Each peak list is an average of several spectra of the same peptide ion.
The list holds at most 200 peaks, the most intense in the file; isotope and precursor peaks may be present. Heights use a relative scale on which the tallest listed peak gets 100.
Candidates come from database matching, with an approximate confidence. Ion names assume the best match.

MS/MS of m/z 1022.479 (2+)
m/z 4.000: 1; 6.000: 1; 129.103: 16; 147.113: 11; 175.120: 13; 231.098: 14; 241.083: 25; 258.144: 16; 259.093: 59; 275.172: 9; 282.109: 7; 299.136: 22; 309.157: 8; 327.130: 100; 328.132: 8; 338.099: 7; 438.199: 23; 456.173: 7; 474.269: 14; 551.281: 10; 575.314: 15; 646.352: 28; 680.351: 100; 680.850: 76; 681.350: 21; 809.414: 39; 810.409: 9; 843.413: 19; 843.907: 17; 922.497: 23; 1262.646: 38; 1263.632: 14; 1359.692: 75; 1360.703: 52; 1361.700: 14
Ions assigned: 147.113 (y1 +K); 275.172 (y2 +Q); 474.269 (y4 +AQ); 575.314 (y5 +T); 646.352 (y6 +A); 809.414 (y7 +Y); 922.497 (y8 +I); 1262.646 (y11 +PNE); 1359.692 (y12 +P); 680.351 (y12++); 259.093 (b2 +EE); 129.103 (y1-H2O); 258.144 (y2-NH3); 241.083 (b2-H2O); 231.098 (a2); 309.157 (internal PPN); 438.199 (internal PPNE); 551.281 (internal PPNEI); 680.850 (y12++ iso1); 681.350 (y12++ iso2); 810.409 (y7 iso1); 1263.632 (y11 iso1); 1360.703 (y12 iso1); 1361.700 (y12 iso2)
Sequence: EEVPDN[+0.9840]PPNEIYATAQQK, almost certain, 99%
Modified residues: deamidation on N6
Explained intensity: 78%
Bond coverage: 10 of 17
Protein match: Outer membrane protein assembly factor BamD (bamD, P0AC02)
Protein positions: 25-42
Stretches of unproven order: V3-N6, P8-E10, A15-Q16

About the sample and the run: The sample was sourced from Escherichia coli. The technique used to fragment the peptides was HCD.